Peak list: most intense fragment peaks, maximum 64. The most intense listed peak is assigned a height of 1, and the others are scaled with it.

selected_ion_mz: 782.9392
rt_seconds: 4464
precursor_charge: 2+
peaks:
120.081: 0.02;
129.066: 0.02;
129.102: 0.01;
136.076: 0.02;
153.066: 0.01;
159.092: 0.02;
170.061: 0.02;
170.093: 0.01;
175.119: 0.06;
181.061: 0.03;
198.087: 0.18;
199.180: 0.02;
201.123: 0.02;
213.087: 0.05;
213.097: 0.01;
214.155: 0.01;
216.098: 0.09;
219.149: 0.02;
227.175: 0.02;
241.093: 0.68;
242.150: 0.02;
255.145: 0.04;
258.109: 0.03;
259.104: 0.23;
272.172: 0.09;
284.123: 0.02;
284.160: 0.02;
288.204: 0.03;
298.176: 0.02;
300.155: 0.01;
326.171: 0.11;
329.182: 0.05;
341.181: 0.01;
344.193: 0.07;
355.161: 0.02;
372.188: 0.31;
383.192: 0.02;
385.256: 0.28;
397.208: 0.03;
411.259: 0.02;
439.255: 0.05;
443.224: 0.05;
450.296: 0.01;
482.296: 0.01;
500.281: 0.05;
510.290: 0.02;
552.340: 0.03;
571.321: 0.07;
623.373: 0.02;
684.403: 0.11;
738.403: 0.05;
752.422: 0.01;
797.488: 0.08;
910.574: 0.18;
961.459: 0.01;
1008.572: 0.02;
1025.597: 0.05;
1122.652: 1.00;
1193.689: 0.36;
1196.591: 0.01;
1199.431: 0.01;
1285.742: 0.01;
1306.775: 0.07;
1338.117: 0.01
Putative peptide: (+43.01)-SQIAPDLILADLPR
ID confidence: 0.99
Mods: carbamylation on the N-terminus
Molecular formula: C69H117N19O22
Monoisotopic mass: 1563.8621 Da
Precursor mass error: +1.1 ppm
Backbone bonds with an ion: 12 of 13
Observed mass: 1563.864 Da
Order not shown by the fragments: S1-Q2
Annotated peaks: y1 = 175.119 | internal LI-CO = 199.180 | internal PD = 213.087 | internal QI-CO = 214.155 | internal LI = 227.175 | b2-H2O = 241.093 | internal QI = 242.150 | y2-NH3 = 255.145 | b2 = 259.104 | y2 = 272.172 | internal APD = 284.123 | internal LAD = 300.155 | internal PDL = 326.171 | a3 = 344.193 | b3-NH3 = 355.161 | b3 = 372.188 | y3 = 385.256 | internal IAPD = 397.208 | internal PDLI = 439.255 | b4 = 443.224 | y4 = 500.281 | internal PDLIL = 552.340 | y5 = 571.321 | internal PDLILA = 623.373 | y6 = 684.403 | y7 = 797.488 | y8 = 910.574 | y9-NH3 = 1008.572 | y9 = 1025.597 | y10 = 1122.652 | y11 = 1193.689 | y12 = 1306.775

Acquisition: Derived from Homo sapiens. Recorded for this sample: clinical group: histologically normal; time: adult; material: monocytes; extract: basic reversed-phase peptide fractionation; method: basic reversed-phase fractionation, LTQ Orbitrap Elite; fraction: 24. The technique used to fragment the peptides was HCD.